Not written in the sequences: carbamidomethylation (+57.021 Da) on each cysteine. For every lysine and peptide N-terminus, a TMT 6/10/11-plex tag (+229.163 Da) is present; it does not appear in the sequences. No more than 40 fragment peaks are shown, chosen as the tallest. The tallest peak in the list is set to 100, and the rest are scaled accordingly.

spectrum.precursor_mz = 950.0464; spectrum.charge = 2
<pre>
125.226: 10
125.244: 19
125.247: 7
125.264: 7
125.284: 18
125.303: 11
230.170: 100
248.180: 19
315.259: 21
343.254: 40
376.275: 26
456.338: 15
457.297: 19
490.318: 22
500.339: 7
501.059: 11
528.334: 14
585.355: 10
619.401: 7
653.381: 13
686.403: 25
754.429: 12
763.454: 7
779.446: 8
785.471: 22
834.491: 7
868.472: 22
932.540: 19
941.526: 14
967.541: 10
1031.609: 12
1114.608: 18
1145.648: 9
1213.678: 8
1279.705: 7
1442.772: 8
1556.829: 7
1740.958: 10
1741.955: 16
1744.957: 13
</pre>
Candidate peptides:
- LNAGTVFVNTYNK 90%
Mods: only the fixed ones; Chemical formula: C81[13C]8H141N19[15N]2O24; Calculated monoisotopic mass: 1898.0667 Da; Intensity explained: 71%; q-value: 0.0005
Fragment matches:
ion	m/z
intact tag	230.17
a1+	315.26
b1+	343.25
y1+	376.28
b2+	457.30
y2+	490.32
a3+	500.34
b3+	528.33
b4+	585.36
y3+	653.38
b5+	686.40
y4+	754.43
b6+	785.47
y5+	868.47
b7+	932.54
p-NH3++	941.53
y6+	967.54
b8+	1031.61
y7+	1114.61
b9+	1145.65
y8+	1213.68
y11+	1442.77
y12+	1556.83
Further peaks fit a co-eluting peptide: LLYSGALTASGTTGK, charge 2, m/z 949.55; its peaks: b2+ 456.34, b3+ 619.40, b5+ 763.45, y6+ 779.45, b6+ 834.49, y12+ 1279.71

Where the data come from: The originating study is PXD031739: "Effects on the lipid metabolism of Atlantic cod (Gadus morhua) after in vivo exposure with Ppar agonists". The specimen is from Gadus morhua. Sample conditions: material: liver. Cleavage enzyme: trypsin. MS2 spectra: HCD, acquired on Q Exactive.